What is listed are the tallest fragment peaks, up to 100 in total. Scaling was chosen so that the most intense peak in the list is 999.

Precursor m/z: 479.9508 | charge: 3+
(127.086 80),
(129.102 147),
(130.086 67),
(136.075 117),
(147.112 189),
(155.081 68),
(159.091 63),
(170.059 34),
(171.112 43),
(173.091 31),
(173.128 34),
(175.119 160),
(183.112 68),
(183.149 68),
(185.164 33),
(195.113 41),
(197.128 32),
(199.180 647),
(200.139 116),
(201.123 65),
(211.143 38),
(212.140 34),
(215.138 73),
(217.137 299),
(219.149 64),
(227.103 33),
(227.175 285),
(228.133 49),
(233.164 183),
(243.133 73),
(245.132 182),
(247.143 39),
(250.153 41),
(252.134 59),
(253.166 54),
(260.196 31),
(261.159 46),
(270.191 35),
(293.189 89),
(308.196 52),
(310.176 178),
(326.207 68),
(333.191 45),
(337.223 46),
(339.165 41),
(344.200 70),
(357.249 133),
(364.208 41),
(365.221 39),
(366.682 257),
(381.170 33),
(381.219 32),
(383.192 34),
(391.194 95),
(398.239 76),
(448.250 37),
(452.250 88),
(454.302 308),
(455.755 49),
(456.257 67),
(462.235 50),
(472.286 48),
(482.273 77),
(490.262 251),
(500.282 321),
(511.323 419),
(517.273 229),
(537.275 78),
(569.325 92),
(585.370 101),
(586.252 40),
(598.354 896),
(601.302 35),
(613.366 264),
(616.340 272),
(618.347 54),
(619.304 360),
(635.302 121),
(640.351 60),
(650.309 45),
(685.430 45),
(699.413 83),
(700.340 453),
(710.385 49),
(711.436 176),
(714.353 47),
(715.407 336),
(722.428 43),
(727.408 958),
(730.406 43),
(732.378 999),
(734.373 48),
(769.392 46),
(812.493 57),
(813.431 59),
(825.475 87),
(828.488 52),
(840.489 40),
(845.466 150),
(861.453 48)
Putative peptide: LRETLNISGPPLK
Assignment confidence: 0.99
Next best: nothing close
Modifications: none
Elemental formula: C64H112N18O19
Precursor mass error: -3.2 ppm
Bonds covered: 10 of 12
From protein: Cytosol aminopeptidase (LAP3, P28838)
Precursor neutral mass: 1436.831 Da
Residues whose order the peaks leave open: L1-R2, E3-T4
Fragment assignments: 127.09 = b2-NH3^2, 129.10 = y1-H2O, 130.09 = y1-NH3, 147.11 = y1, 252.13 = internal GPP, 253.17 = b2-NH3, 260.20 = y2, 270.19 = b2, 308.20 = internal PPL, 339.17 = internal SGPP, 357.25 = y3, 364.21 = b6^2, 381.22 = b3-H2O, 454.30 = y4, 455.76 = b8-NH3^2, 472.29 = a4, 482.27 = b4-H2O, 500.28 = b4, 511.32 = y5, 585.37 = a5, 598.35 = y6, 613.37 = b5, 699.41 = a6, 710.39 = b6-NH3, 711.44 = y7, 727.41 = b6, 812.49 = a7, 825.48 = y8, 840.49 = b7

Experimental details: Organism: Homo sapiens. Recorded for this sample: material: retinal pigment epithelium, organelle-enriched fraction; clinical group: early AMD (Minnesota Grading System stage 2). For digestion, trypsin was used. Spectra from Orbitrap Fusion Lumos.